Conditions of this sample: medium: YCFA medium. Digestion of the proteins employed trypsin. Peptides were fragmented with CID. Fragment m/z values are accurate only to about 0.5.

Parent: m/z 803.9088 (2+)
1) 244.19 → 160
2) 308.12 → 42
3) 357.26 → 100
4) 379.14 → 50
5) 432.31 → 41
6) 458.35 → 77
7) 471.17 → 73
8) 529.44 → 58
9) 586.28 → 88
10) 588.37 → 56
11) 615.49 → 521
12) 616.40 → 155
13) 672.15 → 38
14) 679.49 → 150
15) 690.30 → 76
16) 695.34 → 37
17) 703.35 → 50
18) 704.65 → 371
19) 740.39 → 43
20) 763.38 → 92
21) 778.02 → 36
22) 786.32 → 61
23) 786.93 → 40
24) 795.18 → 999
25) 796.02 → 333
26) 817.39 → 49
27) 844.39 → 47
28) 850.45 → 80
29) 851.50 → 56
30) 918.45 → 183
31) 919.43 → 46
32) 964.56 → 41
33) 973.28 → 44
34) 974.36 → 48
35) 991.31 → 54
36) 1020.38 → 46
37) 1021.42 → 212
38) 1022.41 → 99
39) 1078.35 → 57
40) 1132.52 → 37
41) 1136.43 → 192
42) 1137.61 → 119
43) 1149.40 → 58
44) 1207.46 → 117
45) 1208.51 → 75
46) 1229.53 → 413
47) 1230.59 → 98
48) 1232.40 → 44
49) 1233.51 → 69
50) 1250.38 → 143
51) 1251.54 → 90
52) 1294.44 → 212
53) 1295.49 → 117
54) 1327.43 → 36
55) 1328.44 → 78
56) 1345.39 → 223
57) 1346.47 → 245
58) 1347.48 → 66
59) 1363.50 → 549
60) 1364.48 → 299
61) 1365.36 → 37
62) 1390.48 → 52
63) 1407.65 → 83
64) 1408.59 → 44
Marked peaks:
y2 244.19
y3 357.26
y4 458.35
y5 529.44
y7 763.38
y8 850.45
y9 964.56
y10 1021.42
y11 1136.43
y12 1207.46
y13 1294.44
y14 1407.65
y14++ 704.65
b5 471.17
b6 586.28
b9 844.39
b10 991.31
b11 1078.35
b12 1149.40
b13 1250.38
b14 1363.50
y14-NH3 1390.48
b8-NH3 740.39
b10-H2O 973.28
b10-NH3 974.36
b12-NH3 1132.52
b13-H2O 1232.40
b13-NH3 1233.51
b14-H2O 1345.39
b14-NH3 1346.47
p-H2O++ 795.18
y8 13C 851.50
y10 13C 1022.41
y11 13C 1137.61
y12 13C 1208.51
b13 13C 1251.54
y13 13C 1295.49
b14-NH3 13C 1347.48
b14 13C 1364.48
y14 13C 1408.59
Proposed peptides:
  AQLSADGNSFSATLPK (0.99)
Molecular formula: C69H111N19O25
Calculated mass: 1605.7999 Da
Precursor error: +2.0 ppm
Explained intensity: 68%
Bond coverage: 13 of 15
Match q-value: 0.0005
Protein match: non-reducing end alpha-L-arabinofuranosidase (SAMN02745229_01022, A0A1M5WEP8)
Residues: 469-484
Protein's organism: Butyrivibrio fibrisolvens
Neutral mass: 1605.803 Da